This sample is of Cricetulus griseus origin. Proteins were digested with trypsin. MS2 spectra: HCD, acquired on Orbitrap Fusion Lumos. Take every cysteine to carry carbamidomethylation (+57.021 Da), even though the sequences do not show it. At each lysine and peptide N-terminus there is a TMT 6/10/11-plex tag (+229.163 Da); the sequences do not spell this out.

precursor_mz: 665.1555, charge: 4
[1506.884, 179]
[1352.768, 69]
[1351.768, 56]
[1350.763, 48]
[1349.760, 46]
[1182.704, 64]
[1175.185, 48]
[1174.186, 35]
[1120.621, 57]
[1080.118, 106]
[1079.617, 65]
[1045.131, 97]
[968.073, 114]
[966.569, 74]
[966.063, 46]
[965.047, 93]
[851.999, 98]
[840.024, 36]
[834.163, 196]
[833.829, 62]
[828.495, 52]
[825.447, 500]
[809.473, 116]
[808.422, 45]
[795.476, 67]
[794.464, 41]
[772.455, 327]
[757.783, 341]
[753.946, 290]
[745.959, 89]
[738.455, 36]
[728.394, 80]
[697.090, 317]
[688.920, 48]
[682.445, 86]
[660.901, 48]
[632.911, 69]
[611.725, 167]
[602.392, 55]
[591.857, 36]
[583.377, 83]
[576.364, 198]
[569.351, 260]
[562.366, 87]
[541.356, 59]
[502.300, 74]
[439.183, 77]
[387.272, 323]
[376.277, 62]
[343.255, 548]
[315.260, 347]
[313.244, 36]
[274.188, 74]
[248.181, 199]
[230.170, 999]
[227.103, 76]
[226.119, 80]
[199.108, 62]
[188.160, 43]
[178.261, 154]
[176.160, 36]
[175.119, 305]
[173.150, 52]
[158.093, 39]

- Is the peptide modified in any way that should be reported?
  No, none.

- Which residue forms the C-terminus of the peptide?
  Arginine, written R.

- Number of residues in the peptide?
  The peptide is 17 residues long.

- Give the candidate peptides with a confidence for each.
  LPEPQKPQVKPPEDIVR, confident

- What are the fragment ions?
  230.170 (cleaved tag) | 343.255 (b1) | 825.447 (y7) | 315.260 (a1) | 757.783 (b14+++) | 772.455 (y16+++) | 387.272 (y3) | 697.090 (y14+++) | 175.119 (y1) | 753.946 (y11++) | 569.351 (b3) | 576.364 (b6++) | 1506.884 (y11) | 611.725 (b10+++) | 809.473 (internal PEPQK) | 1045.131 (y14++) | 682.445 (internal KPQV) | 583.377 (internal PQK) | 728.394 (y6) | 226.119 (internal PQ) | 439.183 (internal PPED) | 227.103 (internal PE) | 502.300 (y4) | 274.188 (y2) | 795.476 (b15+++) | 1182.704 (y8) | 199.108 (internal PE-CO) | 541.356 (a3) | 828.495 (b16+++) | 660.901 (prec-NH3++++) | 688.920 (b8++) | 808.422 (y7-NH3) | 794.464 (b5) | 158.093 (y1-NH3) | 591.857 (y8++) | 738.455 (b9++)